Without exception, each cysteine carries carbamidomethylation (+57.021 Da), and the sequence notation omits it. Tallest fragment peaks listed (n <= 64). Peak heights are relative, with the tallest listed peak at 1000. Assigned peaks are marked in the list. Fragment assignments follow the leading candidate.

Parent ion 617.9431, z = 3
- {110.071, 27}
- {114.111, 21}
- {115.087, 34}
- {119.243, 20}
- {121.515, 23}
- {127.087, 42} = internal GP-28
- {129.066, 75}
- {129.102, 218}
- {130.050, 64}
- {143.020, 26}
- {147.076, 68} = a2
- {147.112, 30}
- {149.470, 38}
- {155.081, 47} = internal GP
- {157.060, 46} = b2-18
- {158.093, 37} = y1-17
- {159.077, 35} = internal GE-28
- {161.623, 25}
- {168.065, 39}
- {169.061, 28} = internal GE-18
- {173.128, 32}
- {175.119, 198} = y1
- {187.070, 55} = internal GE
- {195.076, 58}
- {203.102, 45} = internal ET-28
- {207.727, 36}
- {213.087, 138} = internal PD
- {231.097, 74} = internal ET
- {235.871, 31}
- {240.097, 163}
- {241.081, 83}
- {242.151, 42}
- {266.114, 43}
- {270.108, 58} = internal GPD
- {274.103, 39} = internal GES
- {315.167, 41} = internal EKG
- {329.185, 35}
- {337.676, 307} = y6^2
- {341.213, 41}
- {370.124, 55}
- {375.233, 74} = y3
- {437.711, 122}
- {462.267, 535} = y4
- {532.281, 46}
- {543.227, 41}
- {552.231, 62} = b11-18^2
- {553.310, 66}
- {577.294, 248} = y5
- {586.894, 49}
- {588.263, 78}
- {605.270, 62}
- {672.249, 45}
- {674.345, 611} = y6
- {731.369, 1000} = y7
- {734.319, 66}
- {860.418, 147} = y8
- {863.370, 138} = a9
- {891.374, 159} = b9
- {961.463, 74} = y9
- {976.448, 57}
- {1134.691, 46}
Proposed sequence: SSEKGESGETEGPDSSLR
Probability: 0.90
Modifications: none; Bond coverage: 8 of 17; Protein match: Zinc finger protein 169 (ZNF169, Q14929); Measured neutral mass: 1850.807 Da; Stretches of unproven order: S1-E9, S16-L17

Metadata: In terms of species, the sample is from Homo sapiens. Fragmentation = HCD.